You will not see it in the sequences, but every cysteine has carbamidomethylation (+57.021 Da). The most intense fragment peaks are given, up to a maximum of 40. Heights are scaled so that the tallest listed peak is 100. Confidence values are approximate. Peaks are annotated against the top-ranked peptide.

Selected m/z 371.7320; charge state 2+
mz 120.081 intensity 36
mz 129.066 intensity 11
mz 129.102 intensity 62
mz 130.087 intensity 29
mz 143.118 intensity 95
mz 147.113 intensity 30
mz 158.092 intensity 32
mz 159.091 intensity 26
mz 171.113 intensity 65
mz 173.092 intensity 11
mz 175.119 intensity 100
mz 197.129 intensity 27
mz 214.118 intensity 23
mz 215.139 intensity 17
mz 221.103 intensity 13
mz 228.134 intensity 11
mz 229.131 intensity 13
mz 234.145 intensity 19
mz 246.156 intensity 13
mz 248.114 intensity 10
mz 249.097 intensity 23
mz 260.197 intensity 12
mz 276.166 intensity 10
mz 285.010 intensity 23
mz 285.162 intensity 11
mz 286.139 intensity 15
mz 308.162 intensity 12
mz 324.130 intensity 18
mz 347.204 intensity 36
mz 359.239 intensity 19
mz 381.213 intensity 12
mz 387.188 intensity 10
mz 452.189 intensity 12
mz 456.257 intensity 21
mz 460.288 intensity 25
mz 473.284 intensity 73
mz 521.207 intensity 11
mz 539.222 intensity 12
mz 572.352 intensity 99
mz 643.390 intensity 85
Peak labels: a2 143.118, y1-NH3 158.092, b2 171.113, y1 175.119, int(VN) 214.118, int(NL) 228.134, y2-NH3 229.131, y2 246.156, y3 359.239, y4-NH3 456.257, y4 473.284, y5 572.352, y6 643.390
Peptide: VAVNLAR (almost certain)
Formula: C32H59N11O9 | Calculated mass: 741.4497 Da | Explained intensity: 55% | Species: Mus musculus | Residues whose order the peaks leave open: none

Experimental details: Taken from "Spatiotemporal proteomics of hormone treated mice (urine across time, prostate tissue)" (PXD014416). Organism: Mus musculus. The sample: material: prostate; treatment: untreated; time: 8 weeks. Proteins were subjected to digestion with trypsin. Fragmentation was carried out by HCD, with Q Exactive as the instrument.